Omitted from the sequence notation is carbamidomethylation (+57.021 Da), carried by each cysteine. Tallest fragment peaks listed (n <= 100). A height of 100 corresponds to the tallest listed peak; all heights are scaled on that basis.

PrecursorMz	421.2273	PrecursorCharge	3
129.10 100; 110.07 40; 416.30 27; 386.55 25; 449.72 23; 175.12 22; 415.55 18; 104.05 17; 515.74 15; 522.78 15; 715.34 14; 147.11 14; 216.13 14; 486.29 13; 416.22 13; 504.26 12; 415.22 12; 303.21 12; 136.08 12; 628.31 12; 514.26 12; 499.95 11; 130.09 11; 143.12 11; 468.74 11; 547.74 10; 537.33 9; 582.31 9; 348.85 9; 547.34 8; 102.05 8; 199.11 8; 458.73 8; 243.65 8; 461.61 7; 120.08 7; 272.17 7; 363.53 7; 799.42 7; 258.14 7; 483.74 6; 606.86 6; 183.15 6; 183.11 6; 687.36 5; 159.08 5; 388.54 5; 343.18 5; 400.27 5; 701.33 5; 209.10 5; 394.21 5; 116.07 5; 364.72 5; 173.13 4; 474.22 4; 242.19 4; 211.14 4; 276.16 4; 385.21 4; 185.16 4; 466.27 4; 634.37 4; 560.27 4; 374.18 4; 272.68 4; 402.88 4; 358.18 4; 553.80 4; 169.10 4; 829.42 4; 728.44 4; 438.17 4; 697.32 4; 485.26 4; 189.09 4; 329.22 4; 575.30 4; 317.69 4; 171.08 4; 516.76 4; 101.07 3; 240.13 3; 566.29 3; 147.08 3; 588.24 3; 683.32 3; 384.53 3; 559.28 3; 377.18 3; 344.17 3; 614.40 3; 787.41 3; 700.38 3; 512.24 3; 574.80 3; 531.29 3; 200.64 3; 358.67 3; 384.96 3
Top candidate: LRDENSMLKR, high
Molecular formula: C51H92N18O17S
Monoisotopic mass: 1260.6609 Da
Matched intensity: 22%
Order not fixed by the main ion series: R2-E4
Annotated peaks:
- 102.05: imm. E
- 104.05: imm. M
- 175.12: y1
- 303.21: y2
- 317.69: y5++
- 415.22: precursor-H2O+++
- 415.55: precursor-NH3+++
- 416.30: y3
- 514.26: b4
- 547.34: y4
- 566.29: y9-NH3++
- 574.80: y9++
- 575.30: y9++ iso1
- 628.31: b5
- 634.37: y5
- 697.32: b6-H2O
- 715.34: b6

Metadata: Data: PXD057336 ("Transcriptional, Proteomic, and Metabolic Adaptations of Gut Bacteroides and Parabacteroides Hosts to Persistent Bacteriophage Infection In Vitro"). The enzyme used for digestion was trypsin. Mass spectrometer Orbitrap Exploris 480, fragmentation HCD.